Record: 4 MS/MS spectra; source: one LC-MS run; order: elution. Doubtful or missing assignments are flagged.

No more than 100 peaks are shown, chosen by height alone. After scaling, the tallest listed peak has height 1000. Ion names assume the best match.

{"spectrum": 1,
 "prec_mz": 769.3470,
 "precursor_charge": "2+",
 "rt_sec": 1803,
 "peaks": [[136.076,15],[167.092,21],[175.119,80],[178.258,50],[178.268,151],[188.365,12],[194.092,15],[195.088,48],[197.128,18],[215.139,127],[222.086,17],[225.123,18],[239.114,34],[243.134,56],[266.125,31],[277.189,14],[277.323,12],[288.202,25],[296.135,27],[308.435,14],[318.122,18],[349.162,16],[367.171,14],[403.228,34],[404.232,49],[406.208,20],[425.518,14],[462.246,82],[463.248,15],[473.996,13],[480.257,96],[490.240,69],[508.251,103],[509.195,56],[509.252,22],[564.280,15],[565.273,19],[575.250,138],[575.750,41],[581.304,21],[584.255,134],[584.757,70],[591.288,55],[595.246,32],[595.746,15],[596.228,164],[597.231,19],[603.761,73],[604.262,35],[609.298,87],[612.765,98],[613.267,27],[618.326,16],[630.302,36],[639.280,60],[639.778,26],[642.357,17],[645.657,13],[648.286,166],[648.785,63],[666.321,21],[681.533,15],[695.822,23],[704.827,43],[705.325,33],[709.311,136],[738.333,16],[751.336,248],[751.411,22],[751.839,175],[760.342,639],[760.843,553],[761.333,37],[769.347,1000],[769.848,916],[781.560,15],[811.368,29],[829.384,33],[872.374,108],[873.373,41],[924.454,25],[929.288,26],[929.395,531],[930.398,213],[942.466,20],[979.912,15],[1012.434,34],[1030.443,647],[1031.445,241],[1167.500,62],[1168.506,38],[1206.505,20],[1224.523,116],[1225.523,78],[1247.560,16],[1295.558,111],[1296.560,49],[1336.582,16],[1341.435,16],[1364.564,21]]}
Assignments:
175.119: y1
349.162: y2
509.195: y3
596.228: y4
709.311: y5
872.374: y6
929.395: y7
1030.443: y8
1167.500: y9
584.255: y9++
1224.523: y10
612.765: y10++
1295.558: y11
648.286: y11++
704.827: y12++
243.134: b2
508.251: b5
609.298: b6
666.321: b7
829.384: b8
942.466: b9
1012.434: y8-H2O
575.250: y9-H2O++
1206.505: y10-H2O
603.761: y10-H2O++
639.280: y11-H2O++
695.822: y12-H2O++
225.123: b2-H2O
490.240: b5-H2O
591.288: b6-H2O
811.368: b8-H2O
924.454: b9-H2O
215.139: a2
480.257: a5
581.304: a6
760.342: parent-H2O++
769.347: parent++
167.092: internal-GH-CO
195.088: internal-GH
239.114: internal-HT
266.125: internal-AGH
296.135: internal-GHT
367.171: internal-AGHT
136.076: immonium Y
509.252: b5 M+1
575.750: y9-H2O++ M+1
584.757: y9++ M+1
597.231: y4 M+1
604.262: y10-H2O++ M+1
613.267: y10++ M+1
639.778: y11-H2O++ M+1
648.785: y11++ M+1
705.325: y12++ M+1
760.843: parent-H2O++ M+1
769.848: parent++ M+1
873.373: y6 M+1
930.398: y7 M+1
1031.445: y8 M+1
1168.506: y9 M+1
1225.523: y10 M+1
1296.560: y11 M+1
Assignment: ELAGHTGYLSC[+57.0215]C[+71.0371]R
ID confidence: very likely, 90%

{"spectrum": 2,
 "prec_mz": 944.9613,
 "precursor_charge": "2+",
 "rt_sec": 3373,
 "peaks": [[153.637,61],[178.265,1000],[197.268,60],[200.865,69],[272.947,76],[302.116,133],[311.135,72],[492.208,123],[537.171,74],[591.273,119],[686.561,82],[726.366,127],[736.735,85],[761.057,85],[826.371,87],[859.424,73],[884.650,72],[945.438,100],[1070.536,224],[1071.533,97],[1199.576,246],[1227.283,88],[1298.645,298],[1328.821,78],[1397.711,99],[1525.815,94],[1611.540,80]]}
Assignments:
726.366: y6
1070.536: y10
1199.576: y11
1298.645: y12
1397.711: y13
492.208: b5
591.273: b6
311.135: b4-H2O
1071.533: y10 M+1
Assignment: AGAEYVVESTGVFTTTEK
ID confidence: very likely, 90%

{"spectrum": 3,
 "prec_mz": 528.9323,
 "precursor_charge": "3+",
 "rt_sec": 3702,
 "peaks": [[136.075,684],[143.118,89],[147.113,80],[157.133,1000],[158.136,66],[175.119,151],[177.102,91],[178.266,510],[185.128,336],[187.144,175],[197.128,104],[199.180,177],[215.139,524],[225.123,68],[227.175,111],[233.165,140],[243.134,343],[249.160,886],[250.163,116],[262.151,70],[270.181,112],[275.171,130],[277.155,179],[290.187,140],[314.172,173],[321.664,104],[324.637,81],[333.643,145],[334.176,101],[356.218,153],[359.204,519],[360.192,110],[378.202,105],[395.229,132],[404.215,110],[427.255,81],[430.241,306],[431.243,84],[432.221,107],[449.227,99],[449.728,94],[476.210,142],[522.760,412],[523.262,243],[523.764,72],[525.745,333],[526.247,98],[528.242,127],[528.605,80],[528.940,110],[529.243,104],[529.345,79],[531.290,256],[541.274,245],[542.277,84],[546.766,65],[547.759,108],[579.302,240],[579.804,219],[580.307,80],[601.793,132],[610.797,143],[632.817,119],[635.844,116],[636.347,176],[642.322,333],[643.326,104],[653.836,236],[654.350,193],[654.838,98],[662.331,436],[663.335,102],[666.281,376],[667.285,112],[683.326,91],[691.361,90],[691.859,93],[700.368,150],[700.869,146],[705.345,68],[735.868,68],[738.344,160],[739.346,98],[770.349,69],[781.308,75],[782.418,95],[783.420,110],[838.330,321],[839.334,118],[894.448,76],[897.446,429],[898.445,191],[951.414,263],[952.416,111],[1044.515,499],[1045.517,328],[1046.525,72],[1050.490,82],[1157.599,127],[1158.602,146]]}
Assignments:
175.119: y1
262.151: y2
359.204: y3
430.241: y4
642.322: y6
321.664: y6++
781.308: y7
547.759: y10++
277.155: b2
378.202: b3
360.192: b3-H2O
249.160: a2
136.075: immonium Y
250.163: a2 M+1
431.243: y4 M+1
643.326: y6 M+1
Assignment: LYTLVLTDPDAPSR with an aluminium ion in place of three protons (+23.958 Da) (unlocalised)
ID confidence: very likely, 90%

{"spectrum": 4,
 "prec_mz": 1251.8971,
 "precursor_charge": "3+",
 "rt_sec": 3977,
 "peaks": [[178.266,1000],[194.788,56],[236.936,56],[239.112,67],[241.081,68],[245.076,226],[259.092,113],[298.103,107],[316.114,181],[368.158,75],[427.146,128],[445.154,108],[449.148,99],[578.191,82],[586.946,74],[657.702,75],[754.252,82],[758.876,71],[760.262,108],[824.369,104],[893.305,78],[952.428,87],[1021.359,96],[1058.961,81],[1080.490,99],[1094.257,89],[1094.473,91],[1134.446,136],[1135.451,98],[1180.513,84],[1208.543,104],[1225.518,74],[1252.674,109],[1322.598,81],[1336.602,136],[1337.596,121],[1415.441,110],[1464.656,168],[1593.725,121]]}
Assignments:
449.148: y4
578.191: y5
893.305: y8
1021.359: y9
1134.446: y10
824.369: b7
952.428: b8
1080.490: b9
1208.543: b10
1336.602: b11
1464.656: b12
245.076: y2-H2O
298.103: internal-GEE-H2O
316.114: internal-GEE
445.154: internal-GEEE
1135.451: y10 M+1
1337.596: b11 M+1
Assignment: AAC[+57.0215]E[+14.0157]QLHQQQQQQQEETAAATLLLQGEEEGEED
ID confidence: long shot, 35%

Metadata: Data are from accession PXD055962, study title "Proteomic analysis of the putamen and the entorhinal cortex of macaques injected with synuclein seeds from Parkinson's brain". Baboons were injected in the striatum with small or large alpha-synuclein proteopathic seeds purified from Parkinson's disease brains to study prion-like spreading in primates. Proteomics of the putamen (local) and entorhinal cortex (distant) was performed to assess temporal and spatial responses to seed injection. Putamen and entorhinal cortex patches lysed in RIPA; 5 µg protein short SDS-PAGE, in-gel trypsin digestion, peptide extraction; label-free LC-MS/MS on Orbitrap Fusion Lumos. Sample conditions: organism: Papio (baboon). Digested with trypsin. Spectra were acquired by HCD fragmentation; the instrument was Orbitrap Fusion Lumos.